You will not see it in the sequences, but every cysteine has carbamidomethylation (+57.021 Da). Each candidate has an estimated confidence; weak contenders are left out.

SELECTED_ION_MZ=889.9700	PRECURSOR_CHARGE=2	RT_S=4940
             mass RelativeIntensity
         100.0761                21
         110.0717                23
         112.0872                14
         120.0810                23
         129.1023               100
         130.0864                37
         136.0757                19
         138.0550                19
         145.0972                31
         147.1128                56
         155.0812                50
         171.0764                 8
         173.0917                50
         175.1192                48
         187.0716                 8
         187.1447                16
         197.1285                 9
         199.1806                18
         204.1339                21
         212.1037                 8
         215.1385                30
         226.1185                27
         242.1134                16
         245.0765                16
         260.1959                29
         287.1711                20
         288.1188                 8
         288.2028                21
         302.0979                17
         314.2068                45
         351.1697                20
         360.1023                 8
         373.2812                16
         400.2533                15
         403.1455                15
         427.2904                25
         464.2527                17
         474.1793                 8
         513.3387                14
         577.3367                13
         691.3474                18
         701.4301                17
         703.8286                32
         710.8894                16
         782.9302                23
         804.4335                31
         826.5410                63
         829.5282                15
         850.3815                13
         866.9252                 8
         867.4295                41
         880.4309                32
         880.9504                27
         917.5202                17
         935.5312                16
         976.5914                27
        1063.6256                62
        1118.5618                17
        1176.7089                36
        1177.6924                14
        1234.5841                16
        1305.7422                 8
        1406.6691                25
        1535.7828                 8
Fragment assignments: y1 = 147.1128; y2 = 260.1959; y3 = 373.2812; y6 = 701.4301; y7 = 829.5282; y8 = 976.5914; y9 = 1063.6256; y10 = 1176.7089; y11 = 1305.7422; y12 2+ = 710.8894; y13 = 1535.7828; b2 = 173.0917; b5 = 474.1793; b11 = 1234.5841; b13 = 1406.6691; b13 2+ = 703.8286; y1-H2O = 129.1023; y1-NH3 = 130.0864; b2-H2O = 155.0812; b3-H2O = 226.1185; a2 = 145.0972; prec-H2O 2+ = 880.9504; int. AD = 187.0716; int. DE = 245.0765; int. TAD = 288.1188; int. ADD = 302.0979; int. DDE = 360.1023; int. TADD = 403.1455; imm R-NH3 = 112.0872; imm F = 120.0810
Top hit: ATADDELSFKRGDILK
Reliability: 0.99
Also possible: none found
Modified residues: none
Chemical formula: C77H127N21O27
Intensity explained: 52%
Backbone bonds with an ion: 13 of 15
Source protein: Growth factor receptor-bound protein 2 (GRB2, P62993)
Protein's organism: Homo sapiens
Neutral mass: 1777.925 Da
Order not shown by the fragments: A1-T2, G12-D13

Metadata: Sample organism: Homo sapiens. The sample: material: peripheral blood mononuclear cells; treatment: untreated control; extract: cytoplasmic proteins; method: LC-MS/MS, Q Exactive. The sample was digested using trypsin. Acquired with HCD fragmentation.